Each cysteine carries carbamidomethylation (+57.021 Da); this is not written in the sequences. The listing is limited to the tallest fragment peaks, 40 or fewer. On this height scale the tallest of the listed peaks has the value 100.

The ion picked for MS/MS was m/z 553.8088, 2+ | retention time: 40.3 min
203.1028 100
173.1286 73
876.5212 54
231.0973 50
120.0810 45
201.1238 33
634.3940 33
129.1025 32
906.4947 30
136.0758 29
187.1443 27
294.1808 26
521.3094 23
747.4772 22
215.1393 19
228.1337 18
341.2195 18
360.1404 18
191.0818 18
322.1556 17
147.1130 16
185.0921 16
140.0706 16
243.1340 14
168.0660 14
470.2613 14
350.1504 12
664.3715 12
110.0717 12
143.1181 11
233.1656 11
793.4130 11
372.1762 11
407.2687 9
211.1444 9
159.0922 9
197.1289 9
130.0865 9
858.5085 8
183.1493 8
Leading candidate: TEEILNIFK, probability 99%
Chemical formula: C51H83N11O16; Mass error: +1.0 ppm; Bonds covered: 7 of 8; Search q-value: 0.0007; Source protein: DNA-directed RNA polymerase II subunit RPB1 (RPO21, P04050); Location: 204-212; Taxon: Saccharomyces cerevisiae; Observed mass: 1105.603 Da; Cleavage: one end was not made by the enzyme
Ions assigned: 203.1028 is a2 | 876.5212 is y7 | 231.0973 is b2 | 120.0810 is Imm-F | 634.3940 is y5 | 129.1025 is y1-18 | 294.1808 is y2 | 521.3094 is y4 | 747.4772 is y6 | 215.1393 is int(EI-28) | 228.1337 is int(LN) | 341.2195 is int(ILN) | 360.1404 is b3 | 147.1130 is y1 | 243.1340 is int(EI) | 470.2613 is int(EILN) | 372.1762 is int(EEI) | 407.2687 is y3 | 130.0865 is y1-17 | 858.5085 is y7-18

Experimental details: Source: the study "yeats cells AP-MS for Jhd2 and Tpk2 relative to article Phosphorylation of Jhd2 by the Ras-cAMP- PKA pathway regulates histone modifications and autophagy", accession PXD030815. This sample is of Saccharomyces cerevisiae origin. Sample conditions: material: affinity-purified protein complexes from cell lysate; medium: YPD rich medium; time: grown to OD600 1.0; extract: anti-FLAG or IgG bead affinity purification, on-bead trypsin digest. Protease for the digest: trypsin. Instrument: Q Exactive HF (fragmentation by HCD).